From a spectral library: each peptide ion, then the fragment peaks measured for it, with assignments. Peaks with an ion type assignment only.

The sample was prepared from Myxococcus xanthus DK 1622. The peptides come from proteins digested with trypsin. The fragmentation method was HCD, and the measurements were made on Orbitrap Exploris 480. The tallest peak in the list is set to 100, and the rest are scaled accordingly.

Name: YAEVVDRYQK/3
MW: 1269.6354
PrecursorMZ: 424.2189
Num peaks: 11
404.719 20 y6²⁺
454.256 54 y7²⁺
509.771 39 y8-H2O²⁺
518.778 76 y8²⁺
554.297 100 y9²⁺
594.340 16 y4
709.358 42 y5
791.399 17 y6-NH3
808.432 75 y6
890.467 16 y7-NH3
907.500 27 y7
Estimated confidence: almost certain

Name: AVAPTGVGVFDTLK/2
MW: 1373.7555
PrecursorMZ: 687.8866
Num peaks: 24
256.130 4 internal PTG
258.145 2 internal TGV
260.197 2 y2
270.144 3 internal APT
355.198 10 internal PTGV
361.243 6 y3
476.274 4 y4
497.272 2 b6
509.782 5 y10-H2O²⁺
511.288 4 internal PTGVGV
558.310 6 y11-H2O²⁺
567.313 100 y11²⁺
593.826 8 y12-H2O²⁺
602.832 37 y12²⁺
623.343 11 y5
722.409 4 y6
761.421 2 y7-H2O
779.429 47 y7
878.497 9 y8
935.518 37 y9
1036.566 30 y10
1115.619 4 y11-H2O
1133.620 51 y11
1204.653 14 y12
Estimated confidence: almost certain

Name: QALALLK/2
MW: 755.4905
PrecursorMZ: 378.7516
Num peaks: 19
256.167 2 internal ALA
260.197 38 y2
279.205 11 y5²⁺
295.178 4 b3-H2O
296.161 27 b3-NH3
298.213 10 internal LAL
313.188 2 b3
366.216 22 b4-H2O
367.197 18 b4-NH3
369.250 3 internal ALAL
369.748 100 precursor-H2O²⁺
373.282 29 y3
384.226 2 b4
444.319 52 y4
479.298 29 b5-H2O
557.404 27 y5
592.383 7 b6-H2O
610.398 3 b6
628.440 8 y6
Estimated confidence: almost certain

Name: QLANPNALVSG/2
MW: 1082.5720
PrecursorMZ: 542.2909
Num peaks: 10
427.231 12 b4
524.289 13 b5
638.320 13 b6
639.357 100 y7-H2O
657.355 25 y7
692.337 37 b7-NH3
709.365 66 b7
804.449 22 b8-H2O
805.430 23 b8-NH3
822.443 30 b8
Estimated confidence: almost certain